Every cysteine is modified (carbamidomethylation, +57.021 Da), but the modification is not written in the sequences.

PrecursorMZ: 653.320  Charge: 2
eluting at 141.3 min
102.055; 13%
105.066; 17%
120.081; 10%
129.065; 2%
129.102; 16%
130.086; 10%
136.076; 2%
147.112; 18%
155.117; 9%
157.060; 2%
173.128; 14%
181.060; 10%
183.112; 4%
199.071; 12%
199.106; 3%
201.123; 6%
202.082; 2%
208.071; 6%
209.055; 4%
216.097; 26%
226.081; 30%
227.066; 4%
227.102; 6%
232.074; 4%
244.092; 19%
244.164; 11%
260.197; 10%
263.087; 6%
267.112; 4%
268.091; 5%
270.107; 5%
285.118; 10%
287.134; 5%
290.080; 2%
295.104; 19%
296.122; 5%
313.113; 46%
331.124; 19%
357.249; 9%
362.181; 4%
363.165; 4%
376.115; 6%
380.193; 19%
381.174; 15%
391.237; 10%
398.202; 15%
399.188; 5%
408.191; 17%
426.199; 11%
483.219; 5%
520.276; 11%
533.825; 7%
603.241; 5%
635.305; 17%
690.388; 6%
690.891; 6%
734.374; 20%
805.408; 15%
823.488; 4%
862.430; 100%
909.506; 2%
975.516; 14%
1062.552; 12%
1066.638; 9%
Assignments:
147.112,y1
260.197,y2
391.237,y3
520.276,y4
635.305,y5
734.374,y6
805.408,y7
862.430,y8
975.516,y9
1062.552,y10
244.092,b2
331.124,b3
129.102,y1-H2O
130.086,y1-NH3
226.081,b2-H2O
227.066,b2-NH3
313.113,b3-H2O
426.199,b4-H2O
483.219,b5-H2O
102.055,a1
216.097,a2
129.065,internal GA
173.128,internal SI-CO
183.112,internal SI-H2O
201.123,internal SI
202.082,internal NS
376.115,internal DEM
Putative peptide: ENSIGAVDEMLK
Assignment confidence: confident
Chemical formula: C54H92N14O21S | Calculated monoisotopic mass: 1304.6282 Da | Order taken from the database: E1-N2

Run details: The sample comes from Homo sapiens. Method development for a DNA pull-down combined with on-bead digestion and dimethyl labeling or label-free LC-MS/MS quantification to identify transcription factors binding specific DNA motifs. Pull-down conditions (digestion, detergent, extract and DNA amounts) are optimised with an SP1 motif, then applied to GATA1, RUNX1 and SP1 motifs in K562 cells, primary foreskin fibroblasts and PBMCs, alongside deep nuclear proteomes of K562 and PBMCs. The method of fragmentation was HCD.